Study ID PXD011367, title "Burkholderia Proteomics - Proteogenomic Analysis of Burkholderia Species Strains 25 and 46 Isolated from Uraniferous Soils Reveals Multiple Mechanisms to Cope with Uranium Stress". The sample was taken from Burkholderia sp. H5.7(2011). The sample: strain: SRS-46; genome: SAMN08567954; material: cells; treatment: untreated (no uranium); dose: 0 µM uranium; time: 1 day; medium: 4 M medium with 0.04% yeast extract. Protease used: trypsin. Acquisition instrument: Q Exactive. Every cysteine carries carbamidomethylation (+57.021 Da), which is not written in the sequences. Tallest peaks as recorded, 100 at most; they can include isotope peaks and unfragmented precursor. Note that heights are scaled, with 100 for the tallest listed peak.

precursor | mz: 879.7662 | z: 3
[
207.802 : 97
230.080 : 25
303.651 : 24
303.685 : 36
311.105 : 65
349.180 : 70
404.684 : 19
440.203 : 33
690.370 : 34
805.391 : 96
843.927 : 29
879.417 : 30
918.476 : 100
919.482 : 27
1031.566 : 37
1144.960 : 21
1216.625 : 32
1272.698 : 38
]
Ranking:
  YM(ox)IAQANAAIDENGQLIDELVSSR (probable, 90%)
PTMs: oxidation on M2
Formula: C111H181N31O41S
Precursor mass error: +0.6 ppm
Share of listed intensity explained: 57%
Cleavages seen: 7 of 23
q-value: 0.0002
Neutral mass: 2636.277 Da
Matched peaks:
b(2)	311.105
y(3)	349.180
y(6)	690.370
y(7)	805.391
y(8)	918.476
y(8) M+1	919.482
y(9)	1031.566
y(11)	1216.625